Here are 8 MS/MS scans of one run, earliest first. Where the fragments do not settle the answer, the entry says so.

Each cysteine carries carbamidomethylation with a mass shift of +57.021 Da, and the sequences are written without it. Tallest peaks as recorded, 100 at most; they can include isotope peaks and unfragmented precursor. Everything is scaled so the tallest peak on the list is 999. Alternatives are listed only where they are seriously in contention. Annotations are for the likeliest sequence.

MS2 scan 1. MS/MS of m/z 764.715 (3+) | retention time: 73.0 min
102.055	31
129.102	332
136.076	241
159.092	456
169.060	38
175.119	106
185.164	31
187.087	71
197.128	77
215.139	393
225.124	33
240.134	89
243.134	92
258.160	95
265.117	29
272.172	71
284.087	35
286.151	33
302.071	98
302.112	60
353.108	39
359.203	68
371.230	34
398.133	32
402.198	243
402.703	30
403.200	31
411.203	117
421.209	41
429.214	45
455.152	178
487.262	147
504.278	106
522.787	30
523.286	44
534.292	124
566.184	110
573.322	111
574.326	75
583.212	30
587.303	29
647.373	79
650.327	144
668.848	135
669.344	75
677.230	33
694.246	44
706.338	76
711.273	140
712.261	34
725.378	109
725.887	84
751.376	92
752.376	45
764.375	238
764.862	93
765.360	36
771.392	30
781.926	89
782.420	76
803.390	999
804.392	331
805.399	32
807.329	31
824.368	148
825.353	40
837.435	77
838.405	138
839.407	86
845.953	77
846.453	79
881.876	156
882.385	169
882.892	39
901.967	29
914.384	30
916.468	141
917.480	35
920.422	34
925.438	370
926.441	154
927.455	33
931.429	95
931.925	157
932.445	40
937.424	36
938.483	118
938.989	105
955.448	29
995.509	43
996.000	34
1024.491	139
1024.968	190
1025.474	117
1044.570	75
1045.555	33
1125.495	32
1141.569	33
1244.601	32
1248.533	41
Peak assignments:
  102.06 a1
  136.08 Imm-Y
  169.06 b2-18
  175.12 y1
  284.09 b3-18
  286.15 y2-18
  371.23 int. EKL
  398.13 b4-18
  402.20 y7^2
  402.70 y7^2 M+1
  403.20 int. YEK-18
  421.21 int. YEK
  455.15 b5-18
  504.28 y4
  522.79 y9^2
  523.29 y9^2 M+1
  534.29 int. IYEK
  583.21 b6-18
  587.30 y10^2
  668.85 y11^2
  669.34 y11^2 M+1
  706.34 y6
  711.27 b7-18
  712.26 b7-17
  725.38 y12^2
  764.38 prec^3
  781.93 y13^2
  782.42 y13^2 M+1
  803.39 y7
  804.39 y7 M+1
  805.40 y7 M+2
  837.44 y14-17^2
  845.95 y14^2
  846.45 y14^2 M+1
  916.47 y8
  927.46 a9
  937.42 b9-18
  938.48 y16^2
  938.99 y16^2 M+1
  955.45 b9
  995.51 y17^2
  1044.57 y9
Putative peptide: EGDNGQQLIYEKLPSDISER as its M+1 isotope [0.99]

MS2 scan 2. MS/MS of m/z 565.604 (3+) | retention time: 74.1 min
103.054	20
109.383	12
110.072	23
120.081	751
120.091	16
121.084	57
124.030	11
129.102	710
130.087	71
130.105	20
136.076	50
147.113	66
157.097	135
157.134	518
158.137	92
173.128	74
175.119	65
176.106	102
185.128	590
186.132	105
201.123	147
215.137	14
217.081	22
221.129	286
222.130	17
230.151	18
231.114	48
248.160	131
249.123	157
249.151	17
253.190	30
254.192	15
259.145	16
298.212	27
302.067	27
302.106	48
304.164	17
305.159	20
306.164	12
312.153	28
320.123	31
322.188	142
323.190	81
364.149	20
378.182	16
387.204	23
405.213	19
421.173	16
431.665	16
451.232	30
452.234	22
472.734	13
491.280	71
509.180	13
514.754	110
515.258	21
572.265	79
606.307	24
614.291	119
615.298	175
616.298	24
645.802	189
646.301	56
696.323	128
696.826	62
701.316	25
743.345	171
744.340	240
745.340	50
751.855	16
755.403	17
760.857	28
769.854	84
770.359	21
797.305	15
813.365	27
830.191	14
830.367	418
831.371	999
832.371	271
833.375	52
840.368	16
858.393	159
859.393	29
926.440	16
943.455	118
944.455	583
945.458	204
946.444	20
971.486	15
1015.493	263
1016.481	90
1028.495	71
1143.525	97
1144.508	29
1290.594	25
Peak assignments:
  110.07 Imm-H
  120.08 Imm-F
  121.08 Imm-F M+1
  129.10 a2
  130.09 y1-17
  130.11 a2 M+1
  147.11 y1
  157.10 b2
  230.15 y2-18
  248.16 y2
  304.16 b3
  320.12 int. FN[Deamidated]G
  364.15 int. TFN[Deamidated]
  387.20 b4-18
  405.21 b4
  421.17 int. TFN[Deamidated]G
  491.28 y5
  514.75 y10^2
  515.26 y10^2 M+1
  572.27 y11^2
  606.31 y6
  645.80 y12^2
  646.30 y12^2 M+1
  696.32 y13^2
  696.83 y13^2 M+1
  760.86 y14-18^2
  769.85 y14^2
  770.36 y14^2 M+1
  858.39 y8
  859.39 y8 M+1
  971.49 y9
  1028.50 y10
  1143.53 y11
  1290.59 y12
Putative peptide: GVFTFN[Deamidated]GIDHDGSVTK [0.99]

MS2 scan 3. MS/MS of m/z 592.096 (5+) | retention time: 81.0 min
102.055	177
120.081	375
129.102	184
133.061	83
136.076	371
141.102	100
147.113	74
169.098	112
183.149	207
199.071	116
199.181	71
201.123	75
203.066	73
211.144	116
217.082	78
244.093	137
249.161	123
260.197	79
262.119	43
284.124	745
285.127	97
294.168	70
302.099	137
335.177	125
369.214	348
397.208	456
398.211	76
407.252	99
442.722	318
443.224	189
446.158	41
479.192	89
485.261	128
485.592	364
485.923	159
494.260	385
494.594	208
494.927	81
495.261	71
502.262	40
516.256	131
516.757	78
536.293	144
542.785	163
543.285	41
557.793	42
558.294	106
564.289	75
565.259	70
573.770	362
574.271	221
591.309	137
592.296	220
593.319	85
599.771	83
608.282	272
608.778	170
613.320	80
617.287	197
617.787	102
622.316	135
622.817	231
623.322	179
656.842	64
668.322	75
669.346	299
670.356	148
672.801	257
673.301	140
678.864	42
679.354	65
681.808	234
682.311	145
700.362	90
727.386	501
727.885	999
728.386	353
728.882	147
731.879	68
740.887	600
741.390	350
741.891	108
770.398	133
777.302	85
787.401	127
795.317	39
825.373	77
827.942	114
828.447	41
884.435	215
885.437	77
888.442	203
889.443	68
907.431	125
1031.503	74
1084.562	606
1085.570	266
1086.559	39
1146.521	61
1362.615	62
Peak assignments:
  102.06 Imm-E
  120.08 Imm-F
  129.10 y1-18
  141.10 int. PA-28
  147.11 y1
  169.10 int. PA
  183.15 int. IP-28
  199.07 int. ES-18
  201.12 int. VT
  203.07 int. DS
  211.14 int. IP
  217.08 int. ES
  260.20 y2
  262.12 int. FN
  284.12 int. PAD
  285.13 int. PAD M+1
  294.17 b2
  397.21 int. IPAD
  398.21 int. IPAD M+1
  407.25 b3
  442.72 b7^2
  443.22 b7^2 M+1
  494.26 y9^2
  516.26 b8^2
  516.76 b8^2 M+1
  536.29 b4
  542.79 y10^2
  543.29 y10^2 M+1
  565.26 b9-17^2
  573.77 b9^2
  574.27 b9^2 M+1
  608.28 b10-18^2
  608.78 b10-18^2 M+1
  617.29 b10^2
  617.79 b10^2 M+1
  656.84 y12^2
  672.80 b11-18^2
  673.30 b11-18^2 M+1
  681.81 b11^2
  682.31 b11^2 M+1
  700.36 y6
  731.88 y14-18^2
  740.89 y14^2
  741.39 y14^2 M+1
  741.89 y14^2 M+2
  770.40 b6
  787.40 y7
  884.44 b7
  885.44 b7 M+1
  888.44 y8
  889.44 y8 M+1
  1031.50 b8
  1084.56 y10
  1085.57 y10 M+1
  1362.62 b11
Putative peptide: RHLESFNFDSEIPADLPVTSSSHELK as its M+1 isotope [0.99]

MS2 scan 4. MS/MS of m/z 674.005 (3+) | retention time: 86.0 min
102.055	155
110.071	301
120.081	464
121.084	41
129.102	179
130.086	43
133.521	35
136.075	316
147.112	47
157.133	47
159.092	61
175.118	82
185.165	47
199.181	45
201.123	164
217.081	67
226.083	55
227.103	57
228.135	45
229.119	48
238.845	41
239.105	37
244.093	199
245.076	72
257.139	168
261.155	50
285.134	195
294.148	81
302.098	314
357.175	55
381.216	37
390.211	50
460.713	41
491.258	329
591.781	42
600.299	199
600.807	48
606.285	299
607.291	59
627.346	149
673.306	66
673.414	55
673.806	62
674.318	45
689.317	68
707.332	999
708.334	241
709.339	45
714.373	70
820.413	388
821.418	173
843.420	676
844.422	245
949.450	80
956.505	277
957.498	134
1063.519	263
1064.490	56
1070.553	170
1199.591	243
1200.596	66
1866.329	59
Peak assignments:
  102.06 Imm-E
  175.12 y1
  201.12 int. DL-28
  217.08 int. ES
  226.08 int. NE-18
  228.14 int. IN
  229.12 int. DL
  244.09 int. NE
  357.18 int. EIN
  390.21 y3
  491.26 y4
  591.78 b10-17^2
  600.30 b10^2
  600.81 b10^2 M+1
  606.29 y5
  607.29 y5 M+1
  627.35 b5
  689.32 y6-18
  707.33 y6
  708.33 y6 M+1
  709.34 y6 M+2
  714.37 b6
  820.41 y7
  821.42 y7 M+1
  843.42 b7
  844.42 b7 M+1
  956.51 b8
  1070.55 b9
  1199.59 b10
  1200.60 b10 M+1
Putative peptide: LRDLESEINELTDTNTR as its M+1 isotope [0.99]

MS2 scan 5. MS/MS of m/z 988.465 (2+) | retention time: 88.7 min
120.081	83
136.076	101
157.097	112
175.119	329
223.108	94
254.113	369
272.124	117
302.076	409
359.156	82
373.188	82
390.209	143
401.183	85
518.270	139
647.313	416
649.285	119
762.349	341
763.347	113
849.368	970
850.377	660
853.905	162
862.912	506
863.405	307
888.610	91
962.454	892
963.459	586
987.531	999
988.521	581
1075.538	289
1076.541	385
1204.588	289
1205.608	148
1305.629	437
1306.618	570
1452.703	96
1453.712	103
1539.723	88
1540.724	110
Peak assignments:
  120.08 Imm-F
  136.08 Imm-Y
  175.12 y1
  223.11 a2
  254.11 int. SPS-18
  272.12 int. SPS
  359.16 int. EQT
  373.19 y3-17
  390.21 y3
  518.27 y4
  647.31 y5
  649.29 int. PSSFTE
  762.35 y6
  763.35 y6 M+1
  849.37 y7
  850.38 y7 M+1
  853.91 y15-17^2
  962.45 y8
  963.46 y8 M+1
  1075.54 y9
  1076.54 y9 M+1
  1204.59 y10
  1305.63 y11
  1452.70 y12
  1453.71 y12 M+1
  1539.72 y13
  1540.72 y13 M+1
Putative peptide: YSPSSFTELLSDEQTNR as its M+2 isotope [0.99]

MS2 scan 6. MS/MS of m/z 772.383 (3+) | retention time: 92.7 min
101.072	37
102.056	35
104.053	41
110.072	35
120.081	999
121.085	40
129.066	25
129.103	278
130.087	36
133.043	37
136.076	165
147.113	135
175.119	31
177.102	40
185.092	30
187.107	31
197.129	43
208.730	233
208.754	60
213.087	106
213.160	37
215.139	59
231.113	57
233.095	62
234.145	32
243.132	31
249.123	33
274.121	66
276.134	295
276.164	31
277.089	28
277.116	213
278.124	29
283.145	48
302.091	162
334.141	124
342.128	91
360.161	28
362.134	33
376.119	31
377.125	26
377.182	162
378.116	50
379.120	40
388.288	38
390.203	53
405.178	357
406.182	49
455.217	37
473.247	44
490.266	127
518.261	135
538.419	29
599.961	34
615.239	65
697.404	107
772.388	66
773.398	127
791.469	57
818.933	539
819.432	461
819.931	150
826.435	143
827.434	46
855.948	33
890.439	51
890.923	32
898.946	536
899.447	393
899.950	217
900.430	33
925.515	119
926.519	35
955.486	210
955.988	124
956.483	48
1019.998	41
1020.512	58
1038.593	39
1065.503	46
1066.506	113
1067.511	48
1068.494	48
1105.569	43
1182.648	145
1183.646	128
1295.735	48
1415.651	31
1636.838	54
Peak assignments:
  101.07 a2
  102.06 Imm-E
  110.07 Imm-H
  120.08 Imm-F
  121.09 Imm-F M+1
  129.07 b2
  129.10 y1-18
  130.09 y1-17
  133.04 Imm-C(cam)
  147.11 y1
  185.09 int. PD-28
  213.09 int. PD
  213.16 int. IV
  215.14 int. EI-28
  243.13 int. EI
  249.12 int. FE-28
  274.12 int. IC
  276.13 b3
  277.12 int. FE
  334.14 int. GFE
  342.13 int. PDE
  377.18 a4
  388.29 y3
  390.20 int. FEI
  405.18 b4
  406.18 b4 M+1
  455.22 int. PDEL
  490.27 a5
  518.26 b5
  697.40 y6
  818.93 y15^2
  819.43 y15^2 M+1
  819.93 y15^2 M+2
  826.44 y7
  827.43 y7 M+1
  890.44 y16-17^2
  898.95 y16^2
  899.45 y16^2 M+1
  899.95 y16^2 M+2
  925.52 y8
  926.52 y8 M+1
  955.49 y17^2
  955.99 y17^2 M+1
  956.48 y17^2 M+2
  1020.00 y18^2
  1038.59 y9
  1182.65 y11
  1183.65 y11 M+1
  1295.74 y12
  1636.84 y15
Putative peptide: AGFEICPDELGSIVEGHDLKK as its M+1 isotope [0.99]
Protein: Calcium-transporting ATPase 1 (ACA1, Q37145)
Species: Arabidopsis thaliana

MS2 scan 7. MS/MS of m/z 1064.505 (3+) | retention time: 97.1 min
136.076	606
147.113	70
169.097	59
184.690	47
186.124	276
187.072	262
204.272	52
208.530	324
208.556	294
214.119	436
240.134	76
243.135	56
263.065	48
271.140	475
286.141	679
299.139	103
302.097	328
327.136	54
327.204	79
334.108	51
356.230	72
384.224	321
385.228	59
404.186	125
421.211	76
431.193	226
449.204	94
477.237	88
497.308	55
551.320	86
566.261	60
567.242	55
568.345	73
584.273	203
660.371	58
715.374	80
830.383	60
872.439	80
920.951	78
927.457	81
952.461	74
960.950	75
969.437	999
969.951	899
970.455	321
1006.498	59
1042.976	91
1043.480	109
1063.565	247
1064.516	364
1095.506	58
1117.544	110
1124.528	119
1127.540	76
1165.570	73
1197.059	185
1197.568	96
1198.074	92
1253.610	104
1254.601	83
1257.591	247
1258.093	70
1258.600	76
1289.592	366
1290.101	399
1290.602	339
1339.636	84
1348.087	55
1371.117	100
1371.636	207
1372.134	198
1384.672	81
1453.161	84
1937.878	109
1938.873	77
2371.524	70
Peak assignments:
  136.08 Imm-Y
  147.11 y1
  186.12 a2
  214.12 b2
  271.14 b3
  299.14 y6-17^2
  334.11 int. AM[Oxidation]D
  356.23 a4
  384.22 b4
  385.23 b4 M+1
  477.24 y5
  497.31 b5
  551.32 b6-17
  568.35 b6
  715.37 b7
  927.46 y9
  960.95 y18-18^2
  969.95 y18^2
  970.46 y18^2 M+1
  1127.54 y11
  1253.61 b11
  1348.09 y24^2
Putative peptide: NVGILAM[Oxidation]DIYFPPTCVQQ[Deamidated]EALEAHDGASK [0.45]; alternatively NVGILAM[Oxidation]DIYFPPTCVQ[Deamidated]QEALEAHDGASK [0.40]; alternatively anything else [0.15]

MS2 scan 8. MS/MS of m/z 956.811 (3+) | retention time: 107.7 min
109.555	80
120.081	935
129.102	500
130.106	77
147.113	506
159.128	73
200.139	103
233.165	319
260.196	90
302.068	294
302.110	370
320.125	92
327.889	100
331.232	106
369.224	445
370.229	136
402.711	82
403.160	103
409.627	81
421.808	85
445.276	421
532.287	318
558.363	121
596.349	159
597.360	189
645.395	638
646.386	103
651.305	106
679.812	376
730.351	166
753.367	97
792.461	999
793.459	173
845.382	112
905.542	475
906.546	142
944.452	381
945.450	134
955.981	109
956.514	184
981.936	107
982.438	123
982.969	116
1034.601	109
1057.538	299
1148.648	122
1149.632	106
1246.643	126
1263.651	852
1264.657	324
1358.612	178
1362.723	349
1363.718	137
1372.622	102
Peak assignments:
  120.08 Imm-F
  129.10 y1-18
  130.11 y1-18 M+1
  147.11 y1
  200.14 b2
  260.20 y2
  320.13 int. DGF
  331.23 y3
  445.28 y4
  558.36 y5
  645.40 y6
  651.31 b12^2
  679.81 b13^2
  730.35 b7
  792.46 y7
  793.46 y7 M+1
  845.38 b8
  905.54 y8
  906.55 y8 M+1
  944.45 b9
  945.45 b9 M+1
  981.94 b18^2
  982.44 b18^2 M+1
  1034.60 y9
  1057.54 b10
  1148.65 y10
  1246.64 y11-17
  1263.65 y11
  1264.66 y11 M+1
  1358.61 b13
  1362.72 y12
  1363.72 y12 M+1
Putative peptide: KATGPQM[Oxidation]DVLEDGFVDNELFSLNAIK as its M+1 isotope [0.98]

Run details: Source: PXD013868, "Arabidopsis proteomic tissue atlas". The analysed material came from Arabidopsis thaliana. Digested with trypsin. MS/MS on Q Exactive HF, fragmentation by HCD.